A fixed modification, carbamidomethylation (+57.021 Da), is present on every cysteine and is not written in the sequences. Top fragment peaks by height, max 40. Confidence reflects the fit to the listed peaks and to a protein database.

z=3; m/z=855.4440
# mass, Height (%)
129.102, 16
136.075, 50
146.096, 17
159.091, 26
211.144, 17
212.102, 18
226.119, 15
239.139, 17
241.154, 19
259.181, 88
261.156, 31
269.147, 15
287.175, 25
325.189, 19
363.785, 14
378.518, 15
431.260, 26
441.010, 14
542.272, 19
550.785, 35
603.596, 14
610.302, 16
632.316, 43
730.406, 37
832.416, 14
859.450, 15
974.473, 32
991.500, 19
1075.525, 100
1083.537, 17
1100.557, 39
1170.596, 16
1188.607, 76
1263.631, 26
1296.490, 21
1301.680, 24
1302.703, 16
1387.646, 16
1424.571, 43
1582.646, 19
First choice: unidentified
Precursor neutral mass: 2563.310 Da

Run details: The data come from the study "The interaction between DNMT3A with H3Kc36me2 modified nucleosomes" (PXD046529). Species: Homo sapiens. Conditions of this sample: material: recombinant DNMT3A1 (1-427) in complex with H3Kc36me2 nucleosomes; treatment: EDC/sulfo-NHS cross-linking; extract: gel bands above DNMT3A1 1-427, tryptic digest. Peptides were produced with trypsin as the protease. Instrument for these spectra: Orbitrap Fusion Lumos.